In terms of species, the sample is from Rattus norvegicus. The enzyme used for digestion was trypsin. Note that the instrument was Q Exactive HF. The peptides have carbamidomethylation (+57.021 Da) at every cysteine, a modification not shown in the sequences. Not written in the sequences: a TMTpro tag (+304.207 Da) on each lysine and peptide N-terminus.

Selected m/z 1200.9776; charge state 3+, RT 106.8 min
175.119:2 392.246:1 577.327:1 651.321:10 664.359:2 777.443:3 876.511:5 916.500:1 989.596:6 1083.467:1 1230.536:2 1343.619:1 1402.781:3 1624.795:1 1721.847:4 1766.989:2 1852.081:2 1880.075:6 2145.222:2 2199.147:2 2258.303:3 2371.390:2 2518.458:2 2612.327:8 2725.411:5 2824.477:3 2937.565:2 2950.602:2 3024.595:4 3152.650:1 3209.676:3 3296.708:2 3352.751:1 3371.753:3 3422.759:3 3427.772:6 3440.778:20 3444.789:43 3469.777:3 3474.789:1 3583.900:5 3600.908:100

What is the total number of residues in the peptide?
Residue count: 29.

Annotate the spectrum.
| m/z | ion |
|---|---|
| 175.119 | y1 +R |
| 651.321 | y5 |
| 1083.467 | y8 +WMD |
| 1230.536 | y9 +F |
| 1343.619 | y10 +I |
| 1624.795 | y13 +PAI |
| 1721.847 | y14 +P |
| 2199.147 | y19 |
| 2612.327 | y22 +PCR |
| 2725.411 | y23 +L |
| 2824.477 | y24 +V |
| 2937.565 | y25 +L |
| 3024.595 | y26 +S |
| 3152.650 | y27 +Q |
| 3209.676 | y28 +G |
| 392.246 | b1 +S |
| 577.327 | b3 +GQ |
| 664.359 | b4 +S |
| 777.443 | b5 +L |
| 876.511 | b6 +V |
| 989.596 | b7 +L |
| 1402.781 | b10 +PCR |
| 1766.989 | b14 |
| 1880.075 | b15 +L |
| 2145.222 | b18 +PPA |
| 2258.303 | b19 +I |
| 2371.390 | b20 +I |
| 2518.458 | b21 +F |
| 2950.602 | b24 +WMD |
| 1852.081 | a15 |
| 3600.908 | precursor |

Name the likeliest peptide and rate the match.
SGQSLVLPCRPPIGLPPAIIFWMDNSFQR, probability 99%

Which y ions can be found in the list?
y1, y5, y8, y9, y10, y13, y14, y19, y22, y23, y24, y25, y26, y27 and y28.

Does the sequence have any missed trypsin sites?
Missed cleavages: none.

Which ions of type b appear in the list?
b1, b3, b4, b5, b6, b7, b10, b14, b15, b18, b19, b20, b21 and b24.

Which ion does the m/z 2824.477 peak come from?
The peak at m/z 2824.477 comes from y24, that is, the last 24 residues (VLPCRPPIGLPPAIIFWMDNSFQR), charge 1+.